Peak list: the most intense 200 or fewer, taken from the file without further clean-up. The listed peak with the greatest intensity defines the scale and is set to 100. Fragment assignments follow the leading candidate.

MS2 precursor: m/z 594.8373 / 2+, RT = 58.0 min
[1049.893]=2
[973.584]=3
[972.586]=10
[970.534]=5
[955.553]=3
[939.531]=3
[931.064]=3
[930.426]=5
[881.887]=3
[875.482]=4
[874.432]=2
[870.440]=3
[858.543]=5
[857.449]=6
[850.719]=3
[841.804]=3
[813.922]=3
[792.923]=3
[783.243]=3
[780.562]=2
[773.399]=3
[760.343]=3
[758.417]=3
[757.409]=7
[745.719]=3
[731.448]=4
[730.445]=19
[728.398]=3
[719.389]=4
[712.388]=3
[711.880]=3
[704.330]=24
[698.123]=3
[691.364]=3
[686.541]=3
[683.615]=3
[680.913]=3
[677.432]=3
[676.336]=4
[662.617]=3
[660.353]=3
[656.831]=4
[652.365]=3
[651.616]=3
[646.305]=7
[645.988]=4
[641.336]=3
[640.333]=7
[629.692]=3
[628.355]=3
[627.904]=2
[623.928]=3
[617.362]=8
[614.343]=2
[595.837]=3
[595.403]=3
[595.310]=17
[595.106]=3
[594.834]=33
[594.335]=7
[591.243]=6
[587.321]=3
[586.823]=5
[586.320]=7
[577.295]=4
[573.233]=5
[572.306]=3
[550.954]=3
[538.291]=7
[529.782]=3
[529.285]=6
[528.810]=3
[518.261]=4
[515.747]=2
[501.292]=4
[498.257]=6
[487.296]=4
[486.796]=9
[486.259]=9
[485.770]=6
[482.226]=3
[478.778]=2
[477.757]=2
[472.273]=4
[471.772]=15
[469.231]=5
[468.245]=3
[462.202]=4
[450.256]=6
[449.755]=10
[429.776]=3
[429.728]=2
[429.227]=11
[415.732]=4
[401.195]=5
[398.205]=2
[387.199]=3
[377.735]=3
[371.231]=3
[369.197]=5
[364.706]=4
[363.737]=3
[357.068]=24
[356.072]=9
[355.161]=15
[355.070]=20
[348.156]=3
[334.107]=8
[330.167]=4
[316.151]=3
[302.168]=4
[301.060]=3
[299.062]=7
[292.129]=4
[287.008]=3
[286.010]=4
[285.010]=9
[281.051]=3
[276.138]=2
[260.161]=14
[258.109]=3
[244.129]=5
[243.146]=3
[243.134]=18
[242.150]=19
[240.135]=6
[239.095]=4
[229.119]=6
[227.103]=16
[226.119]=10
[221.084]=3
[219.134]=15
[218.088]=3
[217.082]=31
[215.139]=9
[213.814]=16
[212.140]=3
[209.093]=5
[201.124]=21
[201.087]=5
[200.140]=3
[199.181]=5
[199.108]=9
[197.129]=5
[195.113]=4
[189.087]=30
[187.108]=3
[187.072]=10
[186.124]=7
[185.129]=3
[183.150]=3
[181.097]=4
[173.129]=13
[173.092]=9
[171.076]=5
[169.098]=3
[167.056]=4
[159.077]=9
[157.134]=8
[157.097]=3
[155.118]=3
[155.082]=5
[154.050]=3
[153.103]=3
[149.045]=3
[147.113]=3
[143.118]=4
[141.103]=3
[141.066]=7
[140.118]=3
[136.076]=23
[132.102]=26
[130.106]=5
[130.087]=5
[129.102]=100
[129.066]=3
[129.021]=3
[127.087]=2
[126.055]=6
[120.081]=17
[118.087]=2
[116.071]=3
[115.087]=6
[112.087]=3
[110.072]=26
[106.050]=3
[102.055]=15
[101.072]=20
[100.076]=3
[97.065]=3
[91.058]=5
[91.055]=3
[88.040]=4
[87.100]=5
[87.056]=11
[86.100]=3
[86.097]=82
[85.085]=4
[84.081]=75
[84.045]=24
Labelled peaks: 132.10: y1, 219.13: y2, 617.36: y5, 730.45: y6, 858.54: y7, 429.78: y7 2+, 972.59: y8, 486.80: y8 2+, 217.08: b2, 572.31: b5, 364.71: b6 2+, 857.45: b7, 429.23: b7 2+, 970.53: b8, 485.77: b8 2+, 529.29: b9 2+, 201.12: y2-H2O, 955.55: y8-NH3, 189.09: a2, 586.32: p-NH3 2+, 594.83: p 2+, 330.17: EIS internal, 84.05: immonium E-H2O, 84.08: immonium K-NH3, 86.10: immonium L/I, 87.06: immonium N, 102.06: immonium E, 112.09: immonium R-NH3, 85.09: immonium K-NH3 13C, 87.10: immonium L/I 13C, 218.09: b2 13C, 429.73: b7 2+ 13C, 487.30: y8 2+ 13C, 529.78: b9 2+ 13C, 586.82: p-NH3 2+ 13C, 587.32: p-NH3 2+ 13C2, 731.45: y6 13C, 973.58: y8 13C
Match: SENKLREISL, probability 0.99
Modified residues: none | Theoretical neutral mass: 1187.6510 Da | Precursor mass error: +7.6 ppm | Backbone bonds with an ion: 8 of 9 | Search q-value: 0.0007 | Protein: Volume-regulated anion channel subunit LRRC8D (LRRC8D, Q7L1W4) | Taxon: Homo sapiens | Neutral mass: 1187.660 Da | Order not shown by the fragments: S1-E2
Likely also present: GEM[Oxidation]KELPEQL [z=2] - 187.07: b2, 260.16: y2, 334.11: b3, 462.20: b4, 486.26: y4, 591.24: b5, 704.33: b6, 930.43: b8

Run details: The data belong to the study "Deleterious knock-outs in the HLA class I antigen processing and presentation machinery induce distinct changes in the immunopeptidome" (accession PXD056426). The material is from Homo sapiens. Sample conditions: strain: HAP1; material: cultured cells; extract: HLA class I immunopeptides (W6/32 immunoprecipitation). Enzyme: none (no digestion step). Spectra from Q Exactive HF, fragmentation method HCD.